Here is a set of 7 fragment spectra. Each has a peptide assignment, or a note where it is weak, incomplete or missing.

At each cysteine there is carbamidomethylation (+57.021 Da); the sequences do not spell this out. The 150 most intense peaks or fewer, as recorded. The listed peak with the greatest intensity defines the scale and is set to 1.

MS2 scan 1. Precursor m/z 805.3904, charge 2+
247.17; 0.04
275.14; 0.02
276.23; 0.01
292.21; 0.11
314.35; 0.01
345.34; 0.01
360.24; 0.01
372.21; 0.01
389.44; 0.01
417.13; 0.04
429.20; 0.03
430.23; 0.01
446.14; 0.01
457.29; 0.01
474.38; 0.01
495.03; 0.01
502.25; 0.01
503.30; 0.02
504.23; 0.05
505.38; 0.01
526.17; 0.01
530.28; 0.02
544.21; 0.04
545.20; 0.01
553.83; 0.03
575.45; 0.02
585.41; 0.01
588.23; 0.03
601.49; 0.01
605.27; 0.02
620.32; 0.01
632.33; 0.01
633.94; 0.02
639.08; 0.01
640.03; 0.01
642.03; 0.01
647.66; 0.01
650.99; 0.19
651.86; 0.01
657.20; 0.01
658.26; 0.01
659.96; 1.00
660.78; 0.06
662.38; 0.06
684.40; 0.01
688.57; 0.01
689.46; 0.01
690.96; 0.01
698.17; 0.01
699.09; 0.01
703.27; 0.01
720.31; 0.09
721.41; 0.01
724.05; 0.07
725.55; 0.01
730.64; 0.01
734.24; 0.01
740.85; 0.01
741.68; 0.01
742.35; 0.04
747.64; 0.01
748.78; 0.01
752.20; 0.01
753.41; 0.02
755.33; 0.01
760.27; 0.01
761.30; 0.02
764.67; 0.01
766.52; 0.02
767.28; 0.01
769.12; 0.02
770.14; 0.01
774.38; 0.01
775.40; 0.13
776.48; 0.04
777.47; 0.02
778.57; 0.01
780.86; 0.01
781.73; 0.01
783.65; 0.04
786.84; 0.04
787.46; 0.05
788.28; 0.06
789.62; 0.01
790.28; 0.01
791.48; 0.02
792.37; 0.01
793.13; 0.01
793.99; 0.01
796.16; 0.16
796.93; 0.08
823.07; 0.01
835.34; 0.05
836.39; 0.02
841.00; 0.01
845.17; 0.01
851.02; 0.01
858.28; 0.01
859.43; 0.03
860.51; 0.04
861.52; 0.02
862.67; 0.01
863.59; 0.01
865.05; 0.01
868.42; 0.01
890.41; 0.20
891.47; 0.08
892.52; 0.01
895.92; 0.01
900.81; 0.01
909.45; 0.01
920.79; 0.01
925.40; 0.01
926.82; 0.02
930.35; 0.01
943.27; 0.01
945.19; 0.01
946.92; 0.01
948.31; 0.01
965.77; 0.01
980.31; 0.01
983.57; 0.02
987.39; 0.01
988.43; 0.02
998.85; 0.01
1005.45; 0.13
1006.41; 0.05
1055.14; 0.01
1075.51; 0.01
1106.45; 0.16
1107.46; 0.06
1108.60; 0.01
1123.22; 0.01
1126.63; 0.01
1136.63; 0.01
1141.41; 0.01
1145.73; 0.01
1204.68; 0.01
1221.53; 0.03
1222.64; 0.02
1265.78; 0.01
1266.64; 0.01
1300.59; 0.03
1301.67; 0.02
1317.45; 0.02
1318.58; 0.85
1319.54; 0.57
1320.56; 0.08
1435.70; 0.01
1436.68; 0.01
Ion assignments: b2 (292.21); b4 (504.23); b4+i (505.38); y10^2 (553.83); y5 (575.45); b5-NH3 (588.23); b5 (605.27); y12-H2O^2 (650.99); y12^2 (659.96); y6 (662.38); b6 (720.31); b6+i (721.41); y13^2 (724.05); y7 (775.40); y7+i (776.48); prec-H2O^2 (796.16); b7 (835.34); b7+i (836.39); y8 (890.41); y8+i (891.47); y9-NH3 (988.43); y9 (1005.45); y9+i (1006.41); y10 (1106.45); y10+i (1107.46); y11 (1221.53); y11+i (1222.64); y12-H2O (1300.59); y12-H2O+i (1301.67); y12 (1318.58); y12+i (1319.54)
Candidate: YKPDTN[Deamidated]DLSTEAVR (very strong)

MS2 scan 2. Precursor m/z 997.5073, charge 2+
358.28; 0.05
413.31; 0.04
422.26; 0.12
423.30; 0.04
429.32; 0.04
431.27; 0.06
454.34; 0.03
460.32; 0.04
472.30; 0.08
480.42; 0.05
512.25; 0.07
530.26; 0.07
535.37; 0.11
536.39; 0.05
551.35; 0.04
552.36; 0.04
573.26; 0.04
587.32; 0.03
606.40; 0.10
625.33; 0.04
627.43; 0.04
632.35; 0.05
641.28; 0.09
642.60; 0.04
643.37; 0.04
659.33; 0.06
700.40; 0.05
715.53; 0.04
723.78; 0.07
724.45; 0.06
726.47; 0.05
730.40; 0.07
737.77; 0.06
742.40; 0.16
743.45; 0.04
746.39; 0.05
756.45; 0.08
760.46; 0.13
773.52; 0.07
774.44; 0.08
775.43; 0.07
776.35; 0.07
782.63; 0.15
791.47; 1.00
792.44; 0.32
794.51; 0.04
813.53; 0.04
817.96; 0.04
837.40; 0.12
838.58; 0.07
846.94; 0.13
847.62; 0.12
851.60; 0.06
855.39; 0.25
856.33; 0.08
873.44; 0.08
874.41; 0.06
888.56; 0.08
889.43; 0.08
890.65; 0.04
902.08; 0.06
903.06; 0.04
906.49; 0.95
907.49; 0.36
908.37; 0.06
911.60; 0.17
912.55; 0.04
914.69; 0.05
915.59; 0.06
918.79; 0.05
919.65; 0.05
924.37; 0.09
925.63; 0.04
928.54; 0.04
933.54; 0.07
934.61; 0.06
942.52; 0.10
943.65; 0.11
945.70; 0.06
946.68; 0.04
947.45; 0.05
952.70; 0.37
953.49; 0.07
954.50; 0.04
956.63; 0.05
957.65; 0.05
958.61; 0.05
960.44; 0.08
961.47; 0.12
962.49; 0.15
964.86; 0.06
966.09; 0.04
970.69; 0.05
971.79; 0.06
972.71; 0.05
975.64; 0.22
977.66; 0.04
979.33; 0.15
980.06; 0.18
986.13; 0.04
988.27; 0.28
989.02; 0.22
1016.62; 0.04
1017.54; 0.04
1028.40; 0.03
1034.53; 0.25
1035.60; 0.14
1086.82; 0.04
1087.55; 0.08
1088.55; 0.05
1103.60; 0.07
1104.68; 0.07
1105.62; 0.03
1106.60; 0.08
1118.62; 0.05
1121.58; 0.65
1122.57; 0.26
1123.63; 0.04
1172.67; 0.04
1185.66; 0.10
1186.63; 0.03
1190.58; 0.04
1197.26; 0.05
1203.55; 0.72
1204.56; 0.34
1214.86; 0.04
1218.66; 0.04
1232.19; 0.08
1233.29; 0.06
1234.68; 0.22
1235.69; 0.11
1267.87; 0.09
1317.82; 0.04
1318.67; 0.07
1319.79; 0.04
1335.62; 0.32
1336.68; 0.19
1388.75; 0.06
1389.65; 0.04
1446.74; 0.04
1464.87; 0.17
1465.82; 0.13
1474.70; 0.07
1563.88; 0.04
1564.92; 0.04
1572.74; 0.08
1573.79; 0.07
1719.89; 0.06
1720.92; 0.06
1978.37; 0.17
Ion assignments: y3 (422.26); y3+i (423.30); b4 (431.27); b5-H2O (512.25); b5 (530.26); y4 (535.37); y4+i (536.39); y5 (606.40); b6-H2O (641.28); b6 (659.33); b7-H2O (742.40); b7-H2O+i (743.45); b7 (760.46); y7-NH3 (774.44); y14^2 (782.63); y7 (791.47); y7+i (792.44); y15^2 (846.94); b8-H2O (855.39); b8-H2O+i (856.33); b8 (873.44); y8 (906.49); y8+i (907.49); y16^2 (911.60); b9-H2O (942.52); b9 (960.44); y9-NH3 (1017.54); y9 (1034.53); y9+i (1035.60); b10 (1088.55); y10-H2O (1103.60); y10 (1121.58); y10+i (1122.57); b11 (1203.55); b11+i (1204.56); y11 (1234.68); y11+i (1235.69); y12-NH3 (1318.67); y12-NH3+i (1319.79); y12 (1335.62); y12+i (1336.68); b13 (1388.75); b13+i (1389.65); y13-H2O (1446.74); y13 (1464.87); y13+i (1465.82); y14 (1563.88); y14+i (1564.92); b15 (1572.74); b15+i (1573.79); b16 (1719.89); b16+i (1720.92)
Candidate: TAEEVETLSKN[Deamidated]GQALFQK (very strong)

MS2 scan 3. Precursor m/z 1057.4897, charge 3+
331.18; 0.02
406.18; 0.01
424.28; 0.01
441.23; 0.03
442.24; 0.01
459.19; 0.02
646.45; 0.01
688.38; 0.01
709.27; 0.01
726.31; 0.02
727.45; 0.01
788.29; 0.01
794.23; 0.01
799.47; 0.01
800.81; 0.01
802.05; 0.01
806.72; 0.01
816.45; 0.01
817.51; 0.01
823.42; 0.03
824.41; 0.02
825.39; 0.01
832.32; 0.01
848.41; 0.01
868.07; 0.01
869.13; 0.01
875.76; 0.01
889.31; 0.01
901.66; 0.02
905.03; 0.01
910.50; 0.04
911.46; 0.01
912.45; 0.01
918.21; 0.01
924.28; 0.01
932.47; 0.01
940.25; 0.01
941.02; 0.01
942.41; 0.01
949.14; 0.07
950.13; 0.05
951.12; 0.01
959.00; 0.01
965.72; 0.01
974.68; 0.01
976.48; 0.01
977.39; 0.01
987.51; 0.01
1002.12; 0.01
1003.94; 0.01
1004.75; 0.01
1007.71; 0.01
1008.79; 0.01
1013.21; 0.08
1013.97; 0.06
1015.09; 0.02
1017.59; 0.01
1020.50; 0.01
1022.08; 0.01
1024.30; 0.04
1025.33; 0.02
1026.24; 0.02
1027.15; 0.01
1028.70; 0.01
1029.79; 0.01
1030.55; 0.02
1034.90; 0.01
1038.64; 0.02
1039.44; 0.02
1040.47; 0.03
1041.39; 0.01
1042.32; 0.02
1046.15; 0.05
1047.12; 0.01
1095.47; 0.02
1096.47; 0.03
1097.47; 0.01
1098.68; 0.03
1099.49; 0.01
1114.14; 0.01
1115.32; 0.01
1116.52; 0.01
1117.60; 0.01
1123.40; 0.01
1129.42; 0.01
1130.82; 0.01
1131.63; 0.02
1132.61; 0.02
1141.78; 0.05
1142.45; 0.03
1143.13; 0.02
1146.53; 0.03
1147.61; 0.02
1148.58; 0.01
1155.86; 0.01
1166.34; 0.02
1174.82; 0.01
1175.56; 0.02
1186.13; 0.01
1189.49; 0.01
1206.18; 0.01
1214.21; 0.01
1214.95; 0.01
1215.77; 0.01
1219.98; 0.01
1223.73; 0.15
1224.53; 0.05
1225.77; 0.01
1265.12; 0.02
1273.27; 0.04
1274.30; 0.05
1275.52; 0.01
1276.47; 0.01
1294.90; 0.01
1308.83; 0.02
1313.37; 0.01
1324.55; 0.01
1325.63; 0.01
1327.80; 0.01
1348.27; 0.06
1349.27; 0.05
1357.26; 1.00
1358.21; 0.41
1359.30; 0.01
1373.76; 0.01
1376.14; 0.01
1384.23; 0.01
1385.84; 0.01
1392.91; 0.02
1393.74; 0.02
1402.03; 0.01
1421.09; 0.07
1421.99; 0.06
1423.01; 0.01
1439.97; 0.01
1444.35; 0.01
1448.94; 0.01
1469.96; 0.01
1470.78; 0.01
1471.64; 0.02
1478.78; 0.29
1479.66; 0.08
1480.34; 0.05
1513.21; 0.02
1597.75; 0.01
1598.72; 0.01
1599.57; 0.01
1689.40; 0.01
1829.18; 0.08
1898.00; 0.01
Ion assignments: b5-H2O (441.23); b5-H2O+i (442.24); b5 (459.19); y7 (823.42); y8 (910.50); y8+i (911.46); y17^2 (949.14); y18^2 (1013.21); y9 (1024.30); y9+i (1025.33); y10 (1095.47); y21-H2O^2 (1132.61); y21^2 (1141.78); b12 (1146.53); b12+i (1147.61); y27^2 (1421.09)
Candidate: SQN[Deamidated]GAPAVYSAVKPSDSWTQANSPTGYEEK (weak); or SQNGAPAVYSAVKPSDSWTQ[Deamidated]ANSPTGYEEK (very weak); or SQNGAPAVYSAVKPSDSWTQAN[Deamidated]SPTGYEEK (very weak)

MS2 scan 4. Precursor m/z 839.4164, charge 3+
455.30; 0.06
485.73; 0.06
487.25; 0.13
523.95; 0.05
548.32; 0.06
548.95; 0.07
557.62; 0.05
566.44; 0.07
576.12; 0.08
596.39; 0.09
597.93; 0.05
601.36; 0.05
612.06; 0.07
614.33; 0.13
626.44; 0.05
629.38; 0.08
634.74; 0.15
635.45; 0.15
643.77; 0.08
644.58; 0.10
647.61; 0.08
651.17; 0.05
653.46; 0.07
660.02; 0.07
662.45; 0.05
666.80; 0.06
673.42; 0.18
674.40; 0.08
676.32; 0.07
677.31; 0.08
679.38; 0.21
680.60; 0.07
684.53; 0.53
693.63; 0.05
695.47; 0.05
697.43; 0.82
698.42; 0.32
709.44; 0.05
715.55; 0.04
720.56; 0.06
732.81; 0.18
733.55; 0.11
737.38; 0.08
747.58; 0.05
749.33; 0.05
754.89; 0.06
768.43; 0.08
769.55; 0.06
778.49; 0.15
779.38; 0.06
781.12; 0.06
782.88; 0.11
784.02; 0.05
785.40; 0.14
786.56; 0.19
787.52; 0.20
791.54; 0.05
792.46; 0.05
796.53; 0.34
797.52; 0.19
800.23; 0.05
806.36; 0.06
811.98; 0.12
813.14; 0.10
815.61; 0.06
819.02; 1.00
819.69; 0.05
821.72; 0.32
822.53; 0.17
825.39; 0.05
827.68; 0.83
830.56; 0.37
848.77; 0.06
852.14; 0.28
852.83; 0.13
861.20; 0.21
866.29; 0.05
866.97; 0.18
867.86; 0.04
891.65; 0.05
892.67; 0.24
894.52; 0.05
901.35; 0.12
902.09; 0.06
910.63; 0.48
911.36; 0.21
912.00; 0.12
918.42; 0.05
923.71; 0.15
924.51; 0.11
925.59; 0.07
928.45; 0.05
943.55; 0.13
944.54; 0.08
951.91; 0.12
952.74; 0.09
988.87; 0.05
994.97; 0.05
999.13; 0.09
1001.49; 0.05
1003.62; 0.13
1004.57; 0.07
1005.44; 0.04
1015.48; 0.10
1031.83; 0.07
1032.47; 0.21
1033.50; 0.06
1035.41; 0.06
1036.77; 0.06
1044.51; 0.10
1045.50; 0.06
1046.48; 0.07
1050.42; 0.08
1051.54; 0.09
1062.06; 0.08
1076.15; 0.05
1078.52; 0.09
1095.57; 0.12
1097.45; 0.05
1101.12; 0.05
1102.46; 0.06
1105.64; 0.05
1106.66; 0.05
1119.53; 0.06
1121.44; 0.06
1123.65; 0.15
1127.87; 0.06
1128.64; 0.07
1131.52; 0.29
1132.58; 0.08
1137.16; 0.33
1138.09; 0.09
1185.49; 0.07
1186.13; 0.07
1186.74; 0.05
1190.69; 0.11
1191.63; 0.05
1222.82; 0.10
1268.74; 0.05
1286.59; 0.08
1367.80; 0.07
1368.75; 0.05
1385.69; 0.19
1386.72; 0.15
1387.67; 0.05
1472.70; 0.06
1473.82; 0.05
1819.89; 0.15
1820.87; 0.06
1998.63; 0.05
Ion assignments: y5 (487.25); b6-H2O (596.39); b6 (614.33); b13^2 (643.77); b7-H2O (653.46); y7-H2O (679.38); b14-H2O^2 (684.53); y7 (697.43); y7+i (698.42); b8-NH3 (768.43); y8-H2O or b16-H2O^2 (778.49); b8 (785.40); b16^2 (787.52); y8 (796.53); y8+i (797.52); b17-H2O^2 (852.14); b17^2 (861.20); b18^2 (910.63); y18^2 (923.71); y9 (943.55); y9+i (944.54); y19^2 (951.91); y20^2 (1001.49); b20^2 (1015.48); y10 (1044.51); y10+i (1045.50); y11 (1131.52); y11+i (1132.58); b23^2 (1137.16); b13 (1286.59); b14 (1385.69); b14+i (1386.72); b15 (1472.70); b15+i (1473.82); b18 (1819.89); b18+i (1820.87)
Candidate: LTWGGVGNPSSETVSTM[Oxidation]VPLN[Deamidated]GAPK (strong)

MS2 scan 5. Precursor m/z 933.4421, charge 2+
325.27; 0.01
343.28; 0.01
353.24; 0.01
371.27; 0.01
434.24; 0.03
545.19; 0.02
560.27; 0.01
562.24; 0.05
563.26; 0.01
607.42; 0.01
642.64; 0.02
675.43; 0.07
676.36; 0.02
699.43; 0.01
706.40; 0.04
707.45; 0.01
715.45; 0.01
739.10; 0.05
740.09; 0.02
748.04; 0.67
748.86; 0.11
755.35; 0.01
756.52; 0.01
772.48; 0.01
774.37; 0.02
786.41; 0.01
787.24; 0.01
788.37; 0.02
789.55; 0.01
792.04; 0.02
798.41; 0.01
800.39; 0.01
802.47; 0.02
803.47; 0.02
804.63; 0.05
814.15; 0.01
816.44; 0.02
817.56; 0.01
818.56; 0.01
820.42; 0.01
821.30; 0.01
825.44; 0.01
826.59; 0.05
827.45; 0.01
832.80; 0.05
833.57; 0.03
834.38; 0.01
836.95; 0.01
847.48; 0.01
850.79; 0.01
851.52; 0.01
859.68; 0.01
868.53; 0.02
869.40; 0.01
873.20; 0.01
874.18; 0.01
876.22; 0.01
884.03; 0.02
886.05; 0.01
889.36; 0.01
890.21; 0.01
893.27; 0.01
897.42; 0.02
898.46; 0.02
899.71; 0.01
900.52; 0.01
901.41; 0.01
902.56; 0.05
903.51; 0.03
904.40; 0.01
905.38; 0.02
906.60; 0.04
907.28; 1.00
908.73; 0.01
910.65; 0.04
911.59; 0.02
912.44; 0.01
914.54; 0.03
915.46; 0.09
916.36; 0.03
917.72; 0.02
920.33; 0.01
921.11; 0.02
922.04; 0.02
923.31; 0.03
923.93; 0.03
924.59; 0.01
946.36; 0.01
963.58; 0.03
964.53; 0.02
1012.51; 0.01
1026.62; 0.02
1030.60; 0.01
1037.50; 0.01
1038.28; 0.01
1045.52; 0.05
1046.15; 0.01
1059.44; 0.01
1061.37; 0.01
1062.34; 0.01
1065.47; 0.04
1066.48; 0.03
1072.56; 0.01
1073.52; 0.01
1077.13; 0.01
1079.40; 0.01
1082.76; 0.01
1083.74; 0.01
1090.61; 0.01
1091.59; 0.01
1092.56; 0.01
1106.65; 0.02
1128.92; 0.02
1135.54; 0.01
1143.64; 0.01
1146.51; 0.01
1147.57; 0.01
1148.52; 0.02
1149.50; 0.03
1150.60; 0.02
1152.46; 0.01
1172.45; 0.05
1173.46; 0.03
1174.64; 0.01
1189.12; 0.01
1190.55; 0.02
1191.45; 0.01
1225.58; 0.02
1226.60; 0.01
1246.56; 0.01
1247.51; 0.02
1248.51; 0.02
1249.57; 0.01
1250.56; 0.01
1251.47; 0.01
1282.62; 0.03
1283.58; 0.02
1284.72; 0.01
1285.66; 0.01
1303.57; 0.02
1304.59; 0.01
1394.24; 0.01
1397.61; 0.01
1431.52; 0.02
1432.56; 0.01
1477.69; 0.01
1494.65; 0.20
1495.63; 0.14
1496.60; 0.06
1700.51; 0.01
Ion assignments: y4 (434.24); y5-NH3 (545.19); y5 (562.24); y5+i (563.26); y6 (675.43); y6+i (676.36); y13^2 (748.04); y7 (788.37); y7+i (789.55); y14^2 (804.63); y16^2 (868.53); y8 (902.56); y8+i (903.51); prec-H2O^2 (923.93); y9 (1065.47); y9+i (1066.48); b11-H2O (1172.45); b11 (1190.55); b11+i (1191.45); y11 (1282.62); y11+i (1283.58); y13 (1494.65); y13+i (1495.63)
Candidate: EAGLPDGCYNIIQGETK at M+1 (very strong)

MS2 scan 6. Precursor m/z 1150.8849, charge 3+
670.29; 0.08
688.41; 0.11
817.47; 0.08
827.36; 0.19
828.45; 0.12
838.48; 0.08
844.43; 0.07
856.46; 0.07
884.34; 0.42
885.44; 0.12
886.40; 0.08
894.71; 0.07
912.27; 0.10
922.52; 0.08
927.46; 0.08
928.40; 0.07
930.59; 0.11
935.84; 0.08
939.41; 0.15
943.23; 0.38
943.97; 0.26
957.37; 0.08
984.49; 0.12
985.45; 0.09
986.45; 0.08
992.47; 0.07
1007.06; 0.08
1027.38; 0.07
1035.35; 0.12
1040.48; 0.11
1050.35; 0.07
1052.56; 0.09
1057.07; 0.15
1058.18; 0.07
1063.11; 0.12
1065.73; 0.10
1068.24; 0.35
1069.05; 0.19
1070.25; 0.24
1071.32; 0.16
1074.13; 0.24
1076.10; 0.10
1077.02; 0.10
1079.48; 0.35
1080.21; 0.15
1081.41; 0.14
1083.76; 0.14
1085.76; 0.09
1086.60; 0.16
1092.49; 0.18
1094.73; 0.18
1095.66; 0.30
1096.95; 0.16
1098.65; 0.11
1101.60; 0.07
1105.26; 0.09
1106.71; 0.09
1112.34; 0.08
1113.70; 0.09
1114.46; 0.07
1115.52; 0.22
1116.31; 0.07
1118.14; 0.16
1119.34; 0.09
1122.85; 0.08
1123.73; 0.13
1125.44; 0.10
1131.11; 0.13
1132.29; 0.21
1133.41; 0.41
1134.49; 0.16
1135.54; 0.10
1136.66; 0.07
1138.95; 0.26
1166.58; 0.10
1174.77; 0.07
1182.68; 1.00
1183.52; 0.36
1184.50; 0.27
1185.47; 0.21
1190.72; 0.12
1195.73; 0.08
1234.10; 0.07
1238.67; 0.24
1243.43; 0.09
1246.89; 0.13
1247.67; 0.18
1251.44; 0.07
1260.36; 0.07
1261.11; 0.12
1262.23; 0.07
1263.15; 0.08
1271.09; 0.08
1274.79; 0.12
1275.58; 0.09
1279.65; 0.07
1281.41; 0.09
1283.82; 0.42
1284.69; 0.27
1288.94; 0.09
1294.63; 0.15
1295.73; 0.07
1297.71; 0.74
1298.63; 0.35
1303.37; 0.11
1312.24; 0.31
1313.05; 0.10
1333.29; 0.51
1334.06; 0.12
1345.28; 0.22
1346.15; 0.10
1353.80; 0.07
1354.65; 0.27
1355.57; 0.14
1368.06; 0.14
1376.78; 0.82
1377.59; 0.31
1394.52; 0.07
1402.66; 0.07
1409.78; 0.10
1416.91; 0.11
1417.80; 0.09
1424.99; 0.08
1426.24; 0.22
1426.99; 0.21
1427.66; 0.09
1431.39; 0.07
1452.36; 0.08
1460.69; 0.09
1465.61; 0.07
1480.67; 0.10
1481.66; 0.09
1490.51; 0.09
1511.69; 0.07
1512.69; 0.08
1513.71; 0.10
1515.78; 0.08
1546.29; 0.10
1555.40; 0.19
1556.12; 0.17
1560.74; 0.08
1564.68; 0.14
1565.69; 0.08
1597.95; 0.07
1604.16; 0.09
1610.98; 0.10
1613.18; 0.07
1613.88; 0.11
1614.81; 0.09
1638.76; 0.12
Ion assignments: a6 (670.29); y7 (827.36); y7+i (828.45); b8 (856.46); y8 (884.34); y8+i (885.44); b9-H2O (939.41); y16^2 (943.23); b9 (957.37); y18^2 (1065.73); b20^2 (1133.41); y20^2 (1182.68); y10 (1184.50); y10+i (1185.47); b21^2 (1190.72); y11-H2O (1279.65); b22^2 (1283.82); y22^2 or y11 (1297.71); b23^2 (1312.24); y23^2 (1333.29); y24^2 (1376.78); y25^2 (1426.24); y12 (1460.69); y13-H2O (1513.71); y27^2 (1555.40); b14 (1564.68); b14+i (1565.69)
Candidate: IVQEEVSATEPHPFPPCAYLNWGPGTSFYR at M+1 (very strong)
Organism: Magallana gigas

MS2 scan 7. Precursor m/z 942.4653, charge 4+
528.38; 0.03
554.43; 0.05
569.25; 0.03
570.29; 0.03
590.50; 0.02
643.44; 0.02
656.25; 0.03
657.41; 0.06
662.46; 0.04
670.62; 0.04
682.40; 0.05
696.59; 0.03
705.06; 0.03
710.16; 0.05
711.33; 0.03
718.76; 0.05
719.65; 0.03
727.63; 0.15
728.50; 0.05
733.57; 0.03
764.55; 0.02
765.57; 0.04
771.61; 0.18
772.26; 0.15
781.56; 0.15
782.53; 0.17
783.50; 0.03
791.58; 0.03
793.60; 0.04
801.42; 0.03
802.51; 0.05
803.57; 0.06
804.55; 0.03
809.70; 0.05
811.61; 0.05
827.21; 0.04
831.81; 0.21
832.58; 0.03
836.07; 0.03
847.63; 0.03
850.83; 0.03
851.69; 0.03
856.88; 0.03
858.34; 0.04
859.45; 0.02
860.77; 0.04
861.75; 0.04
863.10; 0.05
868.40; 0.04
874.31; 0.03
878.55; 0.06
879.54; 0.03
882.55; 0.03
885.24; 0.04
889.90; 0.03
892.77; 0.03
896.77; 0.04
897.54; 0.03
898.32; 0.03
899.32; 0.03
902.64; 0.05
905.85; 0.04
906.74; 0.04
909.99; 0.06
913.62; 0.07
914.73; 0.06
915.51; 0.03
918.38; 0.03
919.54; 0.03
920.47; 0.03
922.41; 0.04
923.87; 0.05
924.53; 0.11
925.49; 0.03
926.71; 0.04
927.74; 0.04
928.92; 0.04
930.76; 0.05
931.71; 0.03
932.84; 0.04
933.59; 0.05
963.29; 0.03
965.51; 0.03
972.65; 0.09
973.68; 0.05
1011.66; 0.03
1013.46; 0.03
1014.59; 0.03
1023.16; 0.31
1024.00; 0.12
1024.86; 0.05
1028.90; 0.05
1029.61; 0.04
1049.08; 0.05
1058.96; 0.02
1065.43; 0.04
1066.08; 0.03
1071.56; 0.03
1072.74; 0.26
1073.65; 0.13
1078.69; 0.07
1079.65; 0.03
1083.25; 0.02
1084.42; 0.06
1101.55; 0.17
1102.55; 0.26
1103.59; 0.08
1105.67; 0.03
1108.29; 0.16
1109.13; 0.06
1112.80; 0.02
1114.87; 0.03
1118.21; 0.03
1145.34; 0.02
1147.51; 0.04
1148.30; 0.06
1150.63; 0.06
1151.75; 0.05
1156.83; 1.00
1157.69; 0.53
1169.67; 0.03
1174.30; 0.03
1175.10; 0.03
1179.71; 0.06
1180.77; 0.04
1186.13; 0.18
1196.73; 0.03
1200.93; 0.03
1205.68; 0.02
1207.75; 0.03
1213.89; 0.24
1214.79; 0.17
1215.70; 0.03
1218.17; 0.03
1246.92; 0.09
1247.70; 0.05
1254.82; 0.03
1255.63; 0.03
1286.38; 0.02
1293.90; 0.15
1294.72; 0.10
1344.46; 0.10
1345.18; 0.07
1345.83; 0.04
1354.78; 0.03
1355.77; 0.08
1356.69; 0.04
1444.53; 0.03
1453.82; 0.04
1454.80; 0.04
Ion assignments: b13^2 (727.63); y19^3 (771.61); b8 (878.55); b8+i (879.54); b9 (965.51); y15^2 (972.65); y16^2 (1023.16); y17^2 (1072.74); b10 (1078.69); b10+i (1079.65); y18^2 (1108.29); y19^2 or y29^3 (1156.83); b11 (1179.71); b11+i (1180.77); y20^2 (1213.89); y21^2 (1293.90); y22^2 (1344.46); b13 (1453.82); b13+i (1454.80)
Candidate: LPSQQKPVSITCNPAVTDQVYQDYLKEQEEEK at M+2 (strong); or LPSQQKPVSITCN[Deamidated]PAVTDQVYQDYLKEQEEEK at M+1 (very weak)

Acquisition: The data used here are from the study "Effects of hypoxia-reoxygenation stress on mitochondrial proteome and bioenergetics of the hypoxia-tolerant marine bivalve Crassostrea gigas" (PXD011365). The sample under study is from Magallana gigas. Protein digestion was performed with trypsin. Fragment tolerance: 0.5 m/z.